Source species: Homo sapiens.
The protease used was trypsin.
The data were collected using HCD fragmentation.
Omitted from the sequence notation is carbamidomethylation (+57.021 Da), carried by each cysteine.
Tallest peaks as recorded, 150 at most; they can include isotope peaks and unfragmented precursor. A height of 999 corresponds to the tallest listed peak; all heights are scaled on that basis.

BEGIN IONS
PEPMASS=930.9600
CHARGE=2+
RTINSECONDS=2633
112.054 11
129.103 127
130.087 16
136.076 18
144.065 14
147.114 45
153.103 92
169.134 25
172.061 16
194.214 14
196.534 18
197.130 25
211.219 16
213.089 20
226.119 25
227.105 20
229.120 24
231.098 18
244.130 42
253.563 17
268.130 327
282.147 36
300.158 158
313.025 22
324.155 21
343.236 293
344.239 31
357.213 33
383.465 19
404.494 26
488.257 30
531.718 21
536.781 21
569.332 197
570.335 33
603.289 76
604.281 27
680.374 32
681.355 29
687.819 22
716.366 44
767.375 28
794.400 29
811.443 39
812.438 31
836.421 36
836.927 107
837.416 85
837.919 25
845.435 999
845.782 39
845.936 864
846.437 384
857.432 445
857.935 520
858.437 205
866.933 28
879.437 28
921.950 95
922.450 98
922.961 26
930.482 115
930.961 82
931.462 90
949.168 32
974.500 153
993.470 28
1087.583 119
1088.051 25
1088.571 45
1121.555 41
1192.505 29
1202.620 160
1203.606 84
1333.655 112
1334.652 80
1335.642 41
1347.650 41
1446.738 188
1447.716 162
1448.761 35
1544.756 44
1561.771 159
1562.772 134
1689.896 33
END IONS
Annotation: 147.114 is y1, 343.236 is y3, 569.332 is y5, 811.443 is y7, 974.500 is y8, 1087.583 is y9, 1202.620 is y10, 1333.655 is y11, 1446.738 is y12, 1561.771 is y13, 845.435 is y14²⁺, 172.061 is b1, 300.158 is b2, 129.103 is y1-H2O, 130.087 is y1-NH3, 836.927 is y14-NH3²⁺, 282.147 is b2-H2O, 144.065 is a1, 921.950 is prec-H2O²⁺, 930.961 is prec²⁺, 169.134 is int. PV-CO, 197.130 is int. PV, 226.119 is int. QP, 227.105 is int. PE, 229.120 is int. DI, 244.130 is int. KD, 324.155 is int. PEP, 357.213 is int. KDI, 488.257 is int. KDIM, 136.076 is immonium Y, 344.239 is y3+i, 570.335 is y5+i, 845.936 is y14²⁺+i, 846.437 is y14²⁺+2i, 922.450 is prec-H2O²⁺+i, 931.462 is prec²⁺+i, 1334.652 is y11+i, 1562.772 is y13+i
Peptide: [Acetyl]-EKDIMDLYNQPEPVK (prob. 0.99)
Calculated mass: 1859.8975 Da | Precursor error: +4.3 ppm | Organism: Homo sapiens | Order not fixed by the main ion series: N9-Q10, P11-E12, P13-V14